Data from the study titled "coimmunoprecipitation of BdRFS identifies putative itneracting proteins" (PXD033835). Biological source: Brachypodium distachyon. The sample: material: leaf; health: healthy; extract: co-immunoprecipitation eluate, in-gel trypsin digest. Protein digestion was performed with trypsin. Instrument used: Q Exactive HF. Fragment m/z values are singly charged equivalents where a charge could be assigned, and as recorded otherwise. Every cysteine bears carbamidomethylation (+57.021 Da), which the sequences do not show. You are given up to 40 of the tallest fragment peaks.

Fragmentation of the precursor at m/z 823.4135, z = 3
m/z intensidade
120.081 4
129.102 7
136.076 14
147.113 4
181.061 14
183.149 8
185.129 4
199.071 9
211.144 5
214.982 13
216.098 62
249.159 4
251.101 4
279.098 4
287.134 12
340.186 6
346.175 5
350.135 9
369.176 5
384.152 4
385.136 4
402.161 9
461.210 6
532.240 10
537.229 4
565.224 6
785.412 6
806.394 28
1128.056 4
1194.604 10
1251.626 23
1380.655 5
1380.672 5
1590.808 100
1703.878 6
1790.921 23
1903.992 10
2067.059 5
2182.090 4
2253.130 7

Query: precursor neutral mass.
2467.219 Da = 3 × (m/z − 1.00728).

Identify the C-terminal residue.
Y (tyrosine).

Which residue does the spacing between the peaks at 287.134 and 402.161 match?
They sit 115.027 apart, and that matches aspartate (D) (residue mass 115.027).

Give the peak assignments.
806.394 -> y6, 1194.604 -> y9 +PYK, 1251.626 -> y10 +G, 1380.672 -> y11 +E, 1590.808 -> y13 +PI, 1703.878 -> y14 +I, 1790.921 -> y15 +S, 1903.992 -> y16 +I, 2067.059 -> y17 +Y, 2182.090 -> y18 +D, 2253.130 -> y19 +A, 216.098 -> b2 +SQ, 287.134 -> b3 +A, 402.161 -> b4 +D, 565.224 -> b5 +Y, 199.071 -> b2-NH3, 384.152 -> b4-H2O, 385.136 -> b4-NH3, 537.229 -> a5, 183.149 -> IP-CO internal, 211.144 -> IP internal, 251.101 -> DY-CO internal, 279.098 -> DY internal, 340.186 -> PIE internal, 350.135 -> ADY internal, 136.076 -> immonium Y

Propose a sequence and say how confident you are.
SQADYISIPIEGPYKPAHYRY
ID confidence: 99%